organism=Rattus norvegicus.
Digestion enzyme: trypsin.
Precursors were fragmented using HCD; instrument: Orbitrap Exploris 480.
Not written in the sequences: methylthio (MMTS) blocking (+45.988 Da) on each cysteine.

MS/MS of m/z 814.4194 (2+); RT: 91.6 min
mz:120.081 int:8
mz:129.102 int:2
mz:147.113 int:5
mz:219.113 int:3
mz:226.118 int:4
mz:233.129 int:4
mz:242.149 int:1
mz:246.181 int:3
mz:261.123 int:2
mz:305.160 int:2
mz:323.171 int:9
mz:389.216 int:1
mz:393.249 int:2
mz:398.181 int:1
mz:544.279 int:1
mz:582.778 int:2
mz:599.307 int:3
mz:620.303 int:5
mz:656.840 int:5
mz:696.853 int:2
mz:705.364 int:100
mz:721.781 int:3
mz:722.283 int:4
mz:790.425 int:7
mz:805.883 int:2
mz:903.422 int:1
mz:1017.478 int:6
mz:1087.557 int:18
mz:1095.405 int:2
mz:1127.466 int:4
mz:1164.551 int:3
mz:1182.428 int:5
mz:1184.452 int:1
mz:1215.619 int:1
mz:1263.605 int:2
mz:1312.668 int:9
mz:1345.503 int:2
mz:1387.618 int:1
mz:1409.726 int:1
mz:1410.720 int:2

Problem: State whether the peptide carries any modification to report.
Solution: Modifications to report: none.

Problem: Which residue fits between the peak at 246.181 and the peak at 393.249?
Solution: The observed gap, 147.068, agrees with the residue mass of phenylalanine (F), 147.068.

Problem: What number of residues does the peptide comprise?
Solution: Peptide length = 14 residues.

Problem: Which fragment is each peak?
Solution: 120.081 -> imm. F; 129.102 -> y1-H2O+; 147.113 -> y1+; 219.113 -> b2+; 226.118 -> int. PQ; 246.181 -> y2+; 323.171 -> int. PPQ; 393.249 -> y3+; 398.181 -> int. PWN; 544.279 -> y9++; 599.307 -> y10-H2O++; 620.303 -> int. PPQPAE; 656.840 -> y11++; 696.853 -> y12-NH3++; 705.364 -> y12++; 790.425 -> y6+; 1087.557 -> y9+; 1215.619 -> y10+; 1312.668 -> y11+; 1409.726 -> y12+; 1410.720 -> y12+ iso1

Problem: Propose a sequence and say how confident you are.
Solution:
* FAPPQPAEPWNFVK: 99%